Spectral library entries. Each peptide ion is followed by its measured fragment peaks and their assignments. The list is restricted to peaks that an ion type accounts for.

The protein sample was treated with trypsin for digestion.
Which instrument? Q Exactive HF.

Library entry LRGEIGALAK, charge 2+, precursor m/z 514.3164
102.055 90 imm(E)
112.087 94 imm(R-NH3)
129.102 725 y1-H2O
130.086 419 y1-NH3
147.113 720 y1
200.139 168 y2-H2O
201.123 296 y2-NH3
218.150 639 y2
242.150 97 internal IGA
253.166 105 b2-NH3
256.166 90 internal ALA
331.234 123 y3
349.204 150 b7++
456.256 100 b4
626.360 138 b6
669.404 202 a7
697.398 999 b7
758.438 91 y8
782.486 532 a8
810.481 709 b8
853.524 325 a9
881.520 500 b9
ID confidence: almost certain